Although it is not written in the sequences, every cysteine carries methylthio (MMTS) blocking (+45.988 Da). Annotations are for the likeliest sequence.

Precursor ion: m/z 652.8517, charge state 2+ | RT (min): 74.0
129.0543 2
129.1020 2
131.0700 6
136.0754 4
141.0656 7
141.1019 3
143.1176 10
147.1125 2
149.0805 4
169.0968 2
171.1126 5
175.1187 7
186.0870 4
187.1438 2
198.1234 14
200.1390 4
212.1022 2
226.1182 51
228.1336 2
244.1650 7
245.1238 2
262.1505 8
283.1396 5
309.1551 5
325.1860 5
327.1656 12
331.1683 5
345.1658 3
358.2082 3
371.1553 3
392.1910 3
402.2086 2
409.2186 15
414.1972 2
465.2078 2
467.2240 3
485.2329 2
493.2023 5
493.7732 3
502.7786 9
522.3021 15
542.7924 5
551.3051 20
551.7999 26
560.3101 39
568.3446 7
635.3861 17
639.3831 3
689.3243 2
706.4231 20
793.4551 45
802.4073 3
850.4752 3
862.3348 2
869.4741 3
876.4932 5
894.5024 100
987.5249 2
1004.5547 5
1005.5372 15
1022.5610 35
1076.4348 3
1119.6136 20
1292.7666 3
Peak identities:
141.1019 int. AP-CO
169.0968 int. AP
175.1187 y1
186.0870 b3
198.1234 int. PQ-CO
226.1182 int. PQ
245.1238 y2-NH3
262.1505 y2
283.1396 b4
309.1551 int. PQT-H2O
327.1656 int. PQT
392.1910 y3-NH3
409.2186 y3
414.1972 int. PQTS
485.2329 int. PQTSA
502.7786 y9-H2O(2+)
522.3021 y4
551.3051 y10-H2O(2+)
551.7999 y10-NH3(2+)
560.3101 y10(2+)
635.3861 y5
706.4231 y6
793.4551 y7
876.4932 y8-H2O
894.5024 y8
1004.5547 y9-H2O
1005.5372 y9-NH3
1022.5610 y9
1119.6136 y10
Rank 1: GGAPQTSALLFSR [0.99]
Modifications: none
Theoretical neutral mass: 1303.6884 Da
Error: +0.3 ppm
Intensity explained: 80%
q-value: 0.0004
Protein: non-specific serine/threonine protein kinase (AXG93_2587s1380, A0A176WSA1)
Organism: Marchantia polymorpha
Neutral mass: 1303.689 Da
Peptide ends: one end was not made by the enzyme
Residues the ladder does not order: G1-A3

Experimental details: Taxon: Marchantia polymorpha. Enzyme used for proteolysis: trypsin. Spectra were recorded on Orbitrap Exploris 480 using HCD fragmentation.